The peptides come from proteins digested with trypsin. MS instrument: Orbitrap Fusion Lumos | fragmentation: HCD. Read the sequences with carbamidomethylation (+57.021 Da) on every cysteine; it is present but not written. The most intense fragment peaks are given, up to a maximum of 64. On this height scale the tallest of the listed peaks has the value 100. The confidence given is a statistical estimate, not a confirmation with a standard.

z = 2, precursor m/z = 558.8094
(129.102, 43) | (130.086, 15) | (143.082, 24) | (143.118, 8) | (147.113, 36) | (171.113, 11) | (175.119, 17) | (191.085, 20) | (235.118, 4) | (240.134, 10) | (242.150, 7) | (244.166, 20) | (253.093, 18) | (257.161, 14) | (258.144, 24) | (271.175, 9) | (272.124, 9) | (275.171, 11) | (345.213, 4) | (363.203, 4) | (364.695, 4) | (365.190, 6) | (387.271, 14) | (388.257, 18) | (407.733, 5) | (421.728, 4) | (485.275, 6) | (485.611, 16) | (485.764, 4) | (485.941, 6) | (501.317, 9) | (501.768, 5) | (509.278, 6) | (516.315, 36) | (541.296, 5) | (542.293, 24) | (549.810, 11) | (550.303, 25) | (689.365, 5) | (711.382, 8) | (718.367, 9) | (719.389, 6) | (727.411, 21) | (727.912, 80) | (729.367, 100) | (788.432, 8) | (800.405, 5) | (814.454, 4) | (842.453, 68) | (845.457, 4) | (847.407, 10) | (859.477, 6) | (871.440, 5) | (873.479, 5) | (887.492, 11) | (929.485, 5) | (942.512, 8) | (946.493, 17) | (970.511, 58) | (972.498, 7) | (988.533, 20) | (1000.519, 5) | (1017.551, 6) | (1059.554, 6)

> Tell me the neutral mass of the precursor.
The calculation (m/z − 1.00728) × 2 returns 1115.604 Da.

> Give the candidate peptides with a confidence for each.
VATRWDIQK 0.99

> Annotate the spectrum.
y1-H2O at 129.10, y1-NH3 at 130.09, a2 at 143.12, y1 at 147.11, b2 at 171.11, internal IQ at 242.15, a3 at 244.17, y2-H2O at 257.16, y2-NH3 at 258.14, y2 at 275.17, b6++ at 365.19, y3 at 388.26, b7++ at 421.73, y4-H2O at 485.28, b8++ at 485.76, y8++ at 509.28, parent-H2O++ at 549.81, parent-NH3++ at 550.30, y5 at 689.37, b6 at 729.37, a7 at 814.45, b7 at 842.45, y6 at 845.46, y7-NH3 at 929.49, a8 at 942.51, y7 at 946.49, b8 at 970.51, y8-NH3 at 1000.52, y8 at 1017.55